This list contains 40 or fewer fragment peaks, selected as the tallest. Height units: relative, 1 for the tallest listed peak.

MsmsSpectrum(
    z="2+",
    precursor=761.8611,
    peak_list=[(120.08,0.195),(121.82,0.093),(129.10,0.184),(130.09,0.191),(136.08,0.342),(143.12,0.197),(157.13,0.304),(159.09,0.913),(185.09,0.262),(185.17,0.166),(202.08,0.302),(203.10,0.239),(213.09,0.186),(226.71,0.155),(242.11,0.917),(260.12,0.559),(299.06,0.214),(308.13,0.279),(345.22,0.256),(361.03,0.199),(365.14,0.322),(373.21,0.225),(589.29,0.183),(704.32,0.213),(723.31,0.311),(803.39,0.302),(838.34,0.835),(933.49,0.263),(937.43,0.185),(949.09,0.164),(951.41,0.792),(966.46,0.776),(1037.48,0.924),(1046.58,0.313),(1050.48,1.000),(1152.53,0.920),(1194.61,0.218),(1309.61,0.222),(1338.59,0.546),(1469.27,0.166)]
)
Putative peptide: AIWDAYVN[Deamidated]EGLDR
Confidence: firm
PTMs: deamidation on N8
Mass error: -1.5 ppm
Explained intensity: 36%
Bonds covered: 7 of 12
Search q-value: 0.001
Organism: Trichoplusia ni
Order not fixed by the main ion series: A1-I2, E9-R13
Peak identities: 1037.48 [y9+], 1152.53 [y10+], 159.09 [imm. W], 966.46 [y8+], 1338.59 [y11+], 136.08 [imm. Y], 157.13 [a2+], 803.39 [y7+], 704.32 [y6+], 589.29 [y5+]

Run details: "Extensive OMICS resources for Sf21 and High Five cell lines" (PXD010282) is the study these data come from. Organisms in this study: Spodoptera frugiperda and Trichoplusia ni. Conditions of this sample: strain: High Five; material: cells; extract: tryptic peptides, high pH reversed-phase prefractionated; method: MaxQuant Andromeda peak list, HCD FTMS. The proteins were cleaved with trypsin. Note that fragments of known charge are reported as if singly charged.